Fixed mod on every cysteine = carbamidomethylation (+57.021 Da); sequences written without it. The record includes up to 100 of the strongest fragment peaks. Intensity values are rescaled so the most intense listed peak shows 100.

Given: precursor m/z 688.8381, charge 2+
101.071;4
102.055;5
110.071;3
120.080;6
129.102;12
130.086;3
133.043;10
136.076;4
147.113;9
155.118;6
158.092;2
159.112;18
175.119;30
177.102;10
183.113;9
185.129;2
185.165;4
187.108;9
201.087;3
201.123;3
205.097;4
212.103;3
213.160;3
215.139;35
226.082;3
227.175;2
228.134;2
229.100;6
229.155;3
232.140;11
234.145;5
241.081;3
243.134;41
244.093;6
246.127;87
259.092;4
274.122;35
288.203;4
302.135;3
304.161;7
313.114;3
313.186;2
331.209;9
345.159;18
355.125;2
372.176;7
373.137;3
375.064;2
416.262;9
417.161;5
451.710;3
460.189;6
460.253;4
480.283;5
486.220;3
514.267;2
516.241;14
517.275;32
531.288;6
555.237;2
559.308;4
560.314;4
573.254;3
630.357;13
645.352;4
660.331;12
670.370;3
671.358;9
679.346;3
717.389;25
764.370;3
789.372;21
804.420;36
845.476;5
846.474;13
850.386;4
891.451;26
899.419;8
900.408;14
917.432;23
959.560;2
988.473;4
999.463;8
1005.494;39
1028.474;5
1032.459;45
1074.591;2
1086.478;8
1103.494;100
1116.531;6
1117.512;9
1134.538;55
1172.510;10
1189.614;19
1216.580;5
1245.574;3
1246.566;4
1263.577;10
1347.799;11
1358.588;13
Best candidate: IEENSSSLGEVGR
Certainty: secure
PTMs: none
Chemical formula: C55H93N17O24
Matched intensity: 37%
Backbone bonds with an ion: 12 of 12
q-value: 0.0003
Annotated peaks: y11+ = 1134.54 | b2+ = 243.13 | y10+ = 1005.49 | y8+ = 804.42 | a2+ = 215.14 | y5+ = 517.28 | y1+ = 175.12 | y9+ = 891.45 | y7+ = 717.39 | y6+ = 630.36 | y2+ = 232.14 | y12+ = 1263.58 | y11-NH3+ = 1117.51 | y3+ = 331.21 | b9-H2O+ = 899.42 | b3+ = 372.18 | y11-H2O+ = 1116.53 | imm(E) = 102.06 | y10-NH3+ = 988.47 | y4+ = 460.25 | internal-EEN = 373.14 | y12-H2O+ = 1245.57 | b5+ = 573.25 | b4+ = 486.22 | internal-EEN-H2O = 355.13 | b5-H2O+ = 555.24 | y1-NH3+ = 158.09

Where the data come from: The sample originates from Nicotiana benthamiana. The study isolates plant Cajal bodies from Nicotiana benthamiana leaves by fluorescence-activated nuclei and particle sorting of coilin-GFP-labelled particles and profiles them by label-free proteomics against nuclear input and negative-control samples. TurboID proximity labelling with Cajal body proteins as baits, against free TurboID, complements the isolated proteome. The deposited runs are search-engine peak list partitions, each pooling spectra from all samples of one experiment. Recorded for this sample: material: leaf nuclear fractions and isolated Cajal bodies; extract: fluorescence-activated sorted nuclei and particles, crosslink reversed; method: label-free, Orbitrap Exploris 480, top20 HCD; pooled peak list. Digestion was done with trypsin. The software merged each recognised isotope cluster into one peak at charge 1.